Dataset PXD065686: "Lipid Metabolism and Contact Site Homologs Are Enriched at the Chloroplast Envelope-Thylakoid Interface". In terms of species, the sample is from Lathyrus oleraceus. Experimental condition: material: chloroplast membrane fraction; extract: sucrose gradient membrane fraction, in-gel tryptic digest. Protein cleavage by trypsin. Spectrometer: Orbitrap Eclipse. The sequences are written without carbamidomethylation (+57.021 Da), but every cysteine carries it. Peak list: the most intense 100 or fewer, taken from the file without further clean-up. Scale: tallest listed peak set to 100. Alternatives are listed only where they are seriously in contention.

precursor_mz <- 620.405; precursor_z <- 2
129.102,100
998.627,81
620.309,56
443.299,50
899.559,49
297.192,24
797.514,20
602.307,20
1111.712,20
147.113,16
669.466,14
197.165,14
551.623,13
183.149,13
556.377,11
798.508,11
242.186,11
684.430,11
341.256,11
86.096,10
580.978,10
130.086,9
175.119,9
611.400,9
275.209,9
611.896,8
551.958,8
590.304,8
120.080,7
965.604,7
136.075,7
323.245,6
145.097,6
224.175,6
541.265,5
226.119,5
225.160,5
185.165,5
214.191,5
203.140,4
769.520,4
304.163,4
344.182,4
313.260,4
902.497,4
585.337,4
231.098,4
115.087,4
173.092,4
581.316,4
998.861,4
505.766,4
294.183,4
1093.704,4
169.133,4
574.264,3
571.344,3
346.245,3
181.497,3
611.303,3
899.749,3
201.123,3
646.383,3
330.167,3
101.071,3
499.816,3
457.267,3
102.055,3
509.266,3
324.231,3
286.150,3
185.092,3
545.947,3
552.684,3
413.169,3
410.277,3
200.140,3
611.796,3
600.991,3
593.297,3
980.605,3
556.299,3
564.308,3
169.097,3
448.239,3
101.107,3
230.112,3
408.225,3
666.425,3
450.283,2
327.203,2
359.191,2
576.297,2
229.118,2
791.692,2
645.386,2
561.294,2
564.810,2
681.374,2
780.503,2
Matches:
  KIVTEILPAKK - 0.99
Modified residues: none
Chemical formula: C58H106N14O15
Calculated mass: 1238.7962 Da
Matched intensity: 64%
Stretches of unproven order: T4-E5
Assignments: y1 = 147.113, y2 = 275.209, y3 = 346.245, y4 = 443.299, y5 = 556.377, y6 = 669.466, y8 = 899.559, y8^2 = 450.283, y9 = 998.627, y9^2 = 499.816, y10 = 1111.712, b2 = 242.186, b3 = 341.256, b5 = 571.344, b6 = 684.430, b7 = 797.514, b9 = 965.604, b10 = 1093.704, y1-H2O = 129.102, y1-NH3 = 130.086, y7-H2O = 780.503, y9-H2O = 980.605, b2-H2O = 224.175, b2-NH3 = 225.160, b3-H2O = 323.245, b3-NH3 = 324.231, b6-H2O = 666.425, a1 = 101.107, a2 = 214.191, a3 = 313.260, a7 = 769.520, p-H2O^2 = 611.400, internal PA = 169.097, internal AK = 200.140, internal VT = 201.123, internal TE = 231.098, internal PAK = 297.192, internal VTE = 330.167, internal TEI = 344.182, internal LPAK = 410.277, internal TEIL = 457.267, imm(L/I) = 86.096, imm(E) = 102.055, p-H2O^2 isotope = 611.896